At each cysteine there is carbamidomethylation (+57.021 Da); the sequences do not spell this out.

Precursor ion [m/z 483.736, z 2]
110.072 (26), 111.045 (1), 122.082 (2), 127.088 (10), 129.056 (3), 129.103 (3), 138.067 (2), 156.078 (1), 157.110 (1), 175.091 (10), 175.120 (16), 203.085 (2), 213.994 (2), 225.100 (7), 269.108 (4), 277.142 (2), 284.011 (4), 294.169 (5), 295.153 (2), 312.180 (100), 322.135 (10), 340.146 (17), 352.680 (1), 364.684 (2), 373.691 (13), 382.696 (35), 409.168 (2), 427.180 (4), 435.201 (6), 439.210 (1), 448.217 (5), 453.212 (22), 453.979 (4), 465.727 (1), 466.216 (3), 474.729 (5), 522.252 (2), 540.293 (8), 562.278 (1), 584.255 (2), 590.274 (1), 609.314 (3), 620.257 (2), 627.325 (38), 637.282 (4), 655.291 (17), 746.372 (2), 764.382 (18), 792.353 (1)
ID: AMHSLDHR, 99%
PTMs: none; Molecular formula: C39H63N15O12S; Theoretical neutral mass: 965.4501 Da; Matched intensity: 87%; Species: Homo sapiens; Neutral mass: 965.457 Da; Order not fixed by the main ion series: L5-D6
Annotation:
110.072 26 immonium H
111.045 1 n/a
122.082 2 n/a
127.088 10 n/a
129.056 3 n/a
129.103 3 n/a
138.067 2 n/a
156.078 1 n/a
157.110 1 y1-H2O
175.091 10 a2
175.120 16 y1
203.085 2 b2
213.994 2 n/a
225.100 7 int. HS
269.108 4 int. MH
277.142 2 n/a
284.011 4 n/a
294.169 5 y2-H2O
295.153 2 y2-NH3
312.180 100 y2
322.135 10 b3-H2O
340.146 17 b3
352.680 1 n/a
364.684 2 n/a
373.691 13 y6-H2O^2
382.696 35 y6^2
409.168 2 b4-H2O
427.180 4 b4
435.201 6 n/a
439.210 1 y7-H2O^2
448.217 5 y7^2
453.212 22 int. HSLD
453.979 4 n/a
465.727 1 n/a
466.216 3 n/a
474.729 5 p-H2O^2
522.252 2 b5-H2O
540.293 8 y4
562.278 1 n/a
584.255 2 n/a
590.274 1 n/a
609.314 3 y5-H2O
620.257 2 n/a
627.325 38 y5
637.282 4 b6-H2O
655.291 17 b6
746.372 2 y6-H2O
764.382 18 y6
792.353 1 b7

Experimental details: The specimen is from Homo sapiens. Method used for fragmentation: HCD.